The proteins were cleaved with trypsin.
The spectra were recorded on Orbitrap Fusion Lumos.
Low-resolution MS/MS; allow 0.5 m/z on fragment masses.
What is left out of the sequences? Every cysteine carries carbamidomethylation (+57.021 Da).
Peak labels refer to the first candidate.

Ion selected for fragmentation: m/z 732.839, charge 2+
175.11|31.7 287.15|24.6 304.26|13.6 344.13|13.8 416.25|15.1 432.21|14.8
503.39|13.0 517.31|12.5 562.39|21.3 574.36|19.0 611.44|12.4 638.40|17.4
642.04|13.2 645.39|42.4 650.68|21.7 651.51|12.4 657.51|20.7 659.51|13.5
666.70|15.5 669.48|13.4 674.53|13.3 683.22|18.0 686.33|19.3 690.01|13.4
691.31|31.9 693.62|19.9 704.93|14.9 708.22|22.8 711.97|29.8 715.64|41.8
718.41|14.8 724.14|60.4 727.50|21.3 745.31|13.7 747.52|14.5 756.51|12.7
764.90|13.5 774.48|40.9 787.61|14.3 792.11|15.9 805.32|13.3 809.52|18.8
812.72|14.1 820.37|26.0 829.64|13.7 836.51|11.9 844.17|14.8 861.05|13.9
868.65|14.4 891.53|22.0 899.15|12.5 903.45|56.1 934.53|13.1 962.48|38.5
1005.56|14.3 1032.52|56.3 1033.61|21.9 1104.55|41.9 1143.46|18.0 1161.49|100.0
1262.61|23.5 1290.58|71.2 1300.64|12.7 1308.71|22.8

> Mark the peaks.
y11 = 1161.49 | b12 = 1290.58 | precursor-H2O^2+ = 724.14 | y10 = 1032.52 | y9 = 903.45 | y7 = 645.39 | b10 = 1104.55 | y8 = 774.48 | b8 = 962.48 | b5 = 691.31 | y1 = 175.11 | b6 = 820.37 | y2-NH3 or b2-NH3 = 287.15 | a12 = 1262.61 | b7 = 891.53 | y10 13C = 1033.61 | b4 = 562.39 | y6 = 574.36 | b11-H2O or y11-H2O = 1143.46 | b3-NH3 = 416.25 | y4 = 432.21 | a9 = 1005.56 | b2 or y2 = 304.26 | y12^2+ = 659.51 | y5 = 503.39 | y12-NH3 = 1300.64

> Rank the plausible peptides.
FREEEEAAAAGER (prob. 0.99)

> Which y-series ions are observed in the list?
y1, y4, y5, y6, y7, y8, y9, y10, y11 and y12.

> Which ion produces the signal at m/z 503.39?
The m/z 503.39 peak is y5, meaning the last 5 residues (AAGER), charge 1+.

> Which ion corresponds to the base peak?
The signal at m/z 1161.49 corresponds to y11, namely the last 11 residues (EEEEAAAAGER), charge 1+.

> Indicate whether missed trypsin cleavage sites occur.
The sequence shows 1: after R2.